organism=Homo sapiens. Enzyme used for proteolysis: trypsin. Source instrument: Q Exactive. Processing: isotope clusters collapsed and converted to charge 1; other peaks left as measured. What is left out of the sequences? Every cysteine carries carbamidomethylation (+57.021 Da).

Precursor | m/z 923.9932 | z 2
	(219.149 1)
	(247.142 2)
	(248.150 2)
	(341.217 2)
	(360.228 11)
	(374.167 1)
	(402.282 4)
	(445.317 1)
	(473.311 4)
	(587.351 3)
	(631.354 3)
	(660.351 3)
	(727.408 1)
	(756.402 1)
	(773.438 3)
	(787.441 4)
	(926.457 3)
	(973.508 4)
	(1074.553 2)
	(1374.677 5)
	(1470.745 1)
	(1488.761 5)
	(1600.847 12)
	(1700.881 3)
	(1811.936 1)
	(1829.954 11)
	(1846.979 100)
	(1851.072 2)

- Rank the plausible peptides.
  FVLINWTGEGVNDVRK
Confidence in the match: 99%

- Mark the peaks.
  1846.979,p
1600.847,y14
360.228,b3
1374.677,y12
402.282,y3
973.508,y9
473.311,b4
787.441,y7
773.438,b6
587.351,b5
1700.881,b15
631.354,y5
247.142,b2
1074.553,y10
341.217,int LIN
219.149,a2
445.317,a4
756.402,b6-NH3
1470.745,y13-NH3

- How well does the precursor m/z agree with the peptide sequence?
  The theoretical m/z is 923.9941, which gives an error of -1.0 ppm.

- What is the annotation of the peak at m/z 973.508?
  The m/z 973.508 peak is y9, meaning the last 9 residues (GEGVNDVRK), charge 1+.

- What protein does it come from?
  Drebrin-like protein (DBNL, Q9UJU6), residues 79 to 94.

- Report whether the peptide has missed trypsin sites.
  The peptide has 1, after R15.